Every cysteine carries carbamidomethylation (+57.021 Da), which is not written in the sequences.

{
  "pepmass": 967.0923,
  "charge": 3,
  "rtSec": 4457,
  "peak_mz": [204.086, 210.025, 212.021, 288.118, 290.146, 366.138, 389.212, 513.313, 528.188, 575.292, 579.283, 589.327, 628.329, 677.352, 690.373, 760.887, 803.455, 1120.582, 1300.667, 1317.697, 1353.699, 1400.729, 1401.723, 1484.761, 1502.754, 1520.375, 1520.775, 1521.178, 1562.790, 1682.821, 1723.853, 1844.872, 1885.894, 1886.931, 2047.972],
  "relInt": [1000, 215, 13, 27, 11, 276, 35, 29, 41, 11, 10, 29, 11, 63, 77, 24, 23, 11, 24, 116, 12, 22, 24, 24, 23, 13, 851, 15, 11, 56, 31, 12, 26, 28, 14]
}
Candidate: TGEIN[Glycan:HexNAc3Hex6]ITSIVDR
Estimated confidence: 0.90
PTMs: an N-glycan of composition HexNAc3Hex6 on N5 | Molecular formula: C115H195N19O66 | Mass error: +2.2 ppm | Intensity explained: 81% | Bonds covered: 6 of 11 | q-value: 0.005 | Protein match: Desmoglein-1 (DSG1, Q02413) | Position in protein: 106-117 | Measured neutral mass: 2898.255 Da | Residues whose order the peaks leave open: T1-E3, I4-N5, S8-I9, D11-R12
Ions assigned: 290.146 = y2 | 389.212 = y3 | 589.327 = y5 | 690.373 = y6 | 803.455 = y7 | 288.118 = b3 | 628.329 = b6 | 204.086 = ox HexNAc | 366.138 = ox HexHexNAc | 528.188 = ox Hex2HexNAc | 575.292 = Y2^3 | 760.887 = Y1^2 | 1317.697 = Y0 | 1520.775 = Y1 | 1723.853 = Y2 | 1885.894 = Y3 | 2047.972 = Y4

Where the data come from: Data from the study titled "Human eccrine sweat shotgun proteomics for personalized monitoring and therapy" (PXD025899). The origin of the sample is Homo sapiens. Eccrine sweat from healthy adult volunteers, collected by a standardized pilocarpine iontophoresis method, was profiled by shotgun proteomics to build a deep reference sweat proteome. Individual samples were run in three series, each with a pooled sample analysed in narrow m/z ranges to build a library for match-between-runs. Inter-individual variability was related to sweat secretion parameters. Sample details: run type: pooled QC. Proteins were cut into peptides with trypsin. Instrument: Q Exactive Plus (fragmentation by HCD).